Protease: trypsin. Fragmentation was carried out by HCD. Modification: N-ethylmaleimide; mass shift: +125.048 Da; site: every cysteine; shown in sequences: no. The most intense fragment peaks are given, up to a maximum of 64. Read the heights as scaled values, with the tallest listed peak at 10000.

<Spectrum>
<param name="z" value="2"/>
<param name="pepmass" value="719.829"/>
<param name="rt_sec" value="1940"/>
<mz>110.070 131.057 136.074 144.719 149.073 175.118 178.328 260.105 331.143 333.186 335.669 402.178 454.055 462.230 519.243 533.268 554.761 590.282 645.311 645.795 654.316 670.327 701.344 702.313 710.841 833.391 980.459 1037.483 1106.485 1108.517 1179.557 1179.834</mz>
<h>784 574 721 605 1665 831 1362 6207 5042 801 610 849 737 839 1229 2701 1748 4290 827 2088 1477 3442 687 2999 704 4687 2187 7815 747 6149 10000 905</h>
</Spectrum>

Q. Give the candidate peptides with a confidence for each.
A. MQAAGFYHAEGTR
Assignment confidence: 0.99

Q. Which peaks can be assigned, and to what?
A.
mz,ion
175.118,y1 +R
333.186,y3 +GT
462.230,y4 +E
533.268,y5 +A
670.327,y6 +H
335.669,y6++
833.391,y7 +Y
980.459,y8 +F
1037.483,y9 +G
519.243,y9++
1108.517,y10 +A
554.761,y10++
1179.557,y11 +A
590.282,y11++
654.316,y12++ +Q
260.105,b2 +MQ
331.143,b3 +A
402.178,b4 +A
1106.485,b10
645.311,y12-H2O++
645.795,y12-NH3++
110.070,imm H
136.074,imm Y

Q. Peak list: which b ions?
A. b2, b3, b4 and b10.

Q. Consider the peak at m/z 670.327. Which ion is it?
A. What appears at m/z 670.327 is y6, namely the last 6 residues (HAEGTR), charge 1+.

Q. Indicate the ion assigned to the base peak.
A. That's y11 at m/z 1179.557, in other words the last 11 residues (AAGFYHAEGTR), charge 1+.